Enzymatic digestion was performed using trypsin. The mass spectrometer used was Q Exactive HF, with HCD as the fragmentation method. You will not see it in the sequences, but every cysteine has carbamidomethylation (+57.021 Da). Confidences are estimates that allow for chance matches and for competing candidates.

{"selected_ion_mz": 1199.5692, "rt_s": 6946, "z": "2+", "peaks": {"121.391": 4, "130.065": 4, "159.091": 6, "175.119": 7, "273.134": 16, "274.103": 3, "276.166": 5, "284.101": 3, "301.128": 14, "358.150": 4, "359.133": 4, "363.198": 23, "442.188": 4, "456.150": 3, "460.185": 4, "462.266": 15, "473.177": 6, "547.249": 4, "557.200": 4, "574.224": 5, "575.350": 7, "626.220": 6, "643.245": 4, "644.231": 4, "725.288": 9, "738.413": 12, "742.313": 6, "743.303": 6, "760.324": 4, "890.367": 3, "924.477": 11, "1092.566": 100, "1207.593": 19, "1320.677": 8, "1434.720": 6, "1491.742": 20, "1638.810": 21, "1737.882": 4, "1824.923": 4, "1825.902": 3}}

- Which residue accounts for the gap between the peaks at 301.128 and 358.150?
  The distance between the peaks is 57.022, which fits the residue mass of glycine (G), 57.021.

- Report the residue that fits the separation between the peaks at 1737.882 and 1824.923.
  A residue mass of 87.032, that of serine (S), matches the observed gap of 87.041.

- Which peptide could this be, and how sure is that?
  NWGDTSVFGNLDPAGEYIVSTR (99%)

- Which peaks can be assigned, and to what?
  * 159.091 = W immonium
* 175.119 = y1
* 273.134 = a2
* 274.103 = GDT internal
* 276.166 = y2
* 284.101 = b2-NH3
* 301.128 = b2
* 358.150 = b3
* 359.133 = WGD internal
* 363.198 = y3
* 456.150 = b4-NH3
* 460.185 = WGDT internal
* 462.266 = y4
* 473.177 = b4
* 557.200 = b5-NH3
* 574.224 = b5
* 575.350 = y5
* 643.245 = b6-H2O
* 644.231 = b6-NH3
* 738.413 = y6
* 742.313 = b7-H2O
* 743.303 = b7-NH3
* 760.324 = b7
* 890.367 = b8-NH3
* 924.477 = y8
* 1092.566 = y10
* 1207.593 = y11
* 1320.677 = y12
* 1434.720 = y13
* 1491.742 = y14
* 1638.810 = y15
* 1737.882 = y16
* 1824.923 = y17

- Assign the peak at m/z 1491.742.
  The annotation at m/z 1491.742 is y14, which stands for the last 14 residues (GNLDPAGEYIVSTR), charge 1+.

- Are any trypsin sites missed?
  No, none.